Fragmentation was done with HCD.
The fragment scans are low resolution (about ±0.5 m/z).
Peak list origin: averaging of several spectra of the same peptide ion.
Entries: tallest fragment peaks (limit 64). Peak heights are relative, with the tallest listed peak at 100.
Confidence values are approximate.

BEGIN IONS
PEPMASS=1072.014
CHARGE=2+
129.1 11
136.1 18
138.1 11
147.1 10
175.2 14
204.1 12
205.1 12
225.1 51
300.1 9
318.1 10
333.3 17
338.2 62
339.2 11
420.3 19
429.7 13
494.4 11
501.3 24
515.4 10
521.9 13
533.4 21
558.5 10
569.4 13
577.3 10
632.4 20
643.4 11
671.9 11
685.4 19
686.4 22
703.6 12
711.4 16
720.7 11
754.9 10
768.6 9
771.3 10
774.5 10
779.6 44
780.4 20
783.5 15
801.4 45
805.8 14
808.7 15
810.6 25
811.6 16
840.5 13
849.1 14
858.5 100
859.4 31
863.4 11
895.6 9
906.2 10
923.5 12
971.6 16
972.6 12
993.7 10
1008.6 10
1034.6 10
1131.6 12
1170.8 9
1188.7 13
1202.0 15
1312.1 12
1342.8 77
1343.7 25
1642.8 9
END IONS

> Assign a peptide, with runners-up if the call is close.
1) SHLYGGADPGGGGGGEAAVLSWK | very high

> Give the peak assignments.
y1-H2O: 129.1
imm Y: 136.1
y1: 147.1
b2: 225.1
y2: 333.3
b3: 338.2
y3: 420.3
b4: 501.3
y4-H2O: 515.4
y4: 533.4
b5: 558.5
y5: 632.4
y15++: 671.9
y6-H2O or b16++: 685.4
b7: 686.4
y7: 774.5
b8-H2O: 783.5
b8: 801.4
b21++: 906.2
y12: 1131.6
y13: 1188.7
y15: 1342.8
y15 13C: 1343.7
y19: 1642.8

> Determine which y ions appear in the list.
y1, y2, y3, y4, y5, y7, y12, y13, y15 and y19.

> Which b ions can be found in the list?
b2, b3, b4, b5, b7, b8 and b21.

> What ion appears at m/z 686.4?
The peak at m/z 686.4 belongs to b7, i.e. the first 7 residues (SHLYGGA), charge 1+.